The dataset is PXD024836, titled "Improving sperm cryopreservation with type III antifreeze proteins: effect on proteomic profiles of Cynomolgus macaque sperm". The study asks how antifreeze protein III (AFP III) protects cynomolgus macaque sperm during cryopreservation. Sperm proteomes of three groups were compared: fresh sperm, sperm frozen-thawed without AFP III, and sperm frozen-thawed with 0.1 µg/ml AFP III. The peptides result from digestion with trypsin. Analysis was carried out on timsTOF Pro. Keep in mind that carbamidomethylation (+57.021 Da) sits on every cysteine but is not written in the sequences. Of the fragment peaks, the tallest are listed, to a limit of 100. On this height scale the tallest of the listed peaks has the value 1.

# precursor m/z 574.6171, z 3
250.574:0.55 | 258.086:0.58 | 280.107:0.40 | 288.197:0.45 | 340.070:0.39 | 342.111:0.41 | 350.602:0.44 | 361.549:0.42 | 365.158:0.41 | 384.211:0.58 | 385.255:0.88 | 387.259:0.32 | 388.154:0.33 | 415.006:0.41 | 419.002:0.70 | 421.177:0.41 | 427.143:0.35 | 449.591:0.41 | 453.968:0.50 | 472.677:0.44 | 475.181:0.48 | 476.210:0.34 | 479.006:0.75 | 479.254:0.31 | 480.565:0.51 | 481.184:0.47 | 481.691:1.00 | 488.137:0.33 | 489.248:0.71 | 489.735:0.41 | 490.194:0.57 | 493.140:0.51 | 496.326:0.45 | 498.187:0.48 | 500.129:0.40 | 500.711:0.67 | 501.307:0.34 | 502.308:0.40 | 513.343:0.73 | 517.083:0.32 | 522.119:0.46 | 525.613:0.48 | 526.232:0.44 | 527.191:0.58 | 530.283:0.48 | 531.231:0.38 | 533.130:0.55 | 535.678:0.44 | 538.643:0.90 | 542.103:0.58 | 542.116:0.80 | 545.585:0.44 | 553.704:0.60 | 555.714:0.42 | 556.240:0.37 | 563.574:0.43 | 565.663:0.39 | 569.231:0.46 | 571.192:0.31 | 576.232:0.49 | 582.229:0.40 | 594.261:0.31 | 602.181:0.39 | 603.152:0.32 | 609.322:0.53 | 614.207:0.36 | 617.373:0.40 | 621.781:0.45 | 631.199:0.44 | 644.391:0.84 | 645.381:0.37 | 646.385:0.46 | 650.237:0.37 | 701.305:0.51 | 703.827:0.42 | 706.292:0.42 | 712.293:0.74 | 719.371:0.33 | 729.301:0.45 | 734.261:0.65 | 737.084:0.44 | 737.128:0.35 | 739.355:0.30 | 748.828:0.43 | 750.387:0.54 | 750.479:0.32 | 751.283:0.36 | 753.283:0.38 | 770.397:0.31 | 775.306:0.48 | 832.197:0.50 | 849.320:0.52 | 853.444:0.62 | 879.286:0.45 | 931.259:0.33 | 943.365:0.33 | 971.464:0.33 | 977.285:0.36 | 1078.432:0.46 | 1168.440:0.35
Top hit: [Gln->pyro-Glu]-QAGQHSHYSVMKPIR
Confidence in the match: very strong, 99%
Modified residues: cyclisation to pyroglutamate on the N-terminus; Molecular formula: C75H116N24O21S; Monoisotopic mass: 1720.8468 Da; Error: -10.0 ppm; Explained intensity: 16%; Bond coverage: 7 of 14; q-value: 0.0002; Order not shown by the fragments: Q1-A2, G3-H5, S6-H7, Y8-V10, I14-R15
Fragment annotation: 288.197 y2+; 365.158 b7++; 385.255 y3+; 481.691 b9-NH3++; 496.326 y4-NH3+; 513.343 y4+; 531.231 b10-NH3++; 609.322 y10++; 644.391 y5+; 701.305 a7+; 712.293 b7-NH3+; 729.301 b7+; 770.397 y13++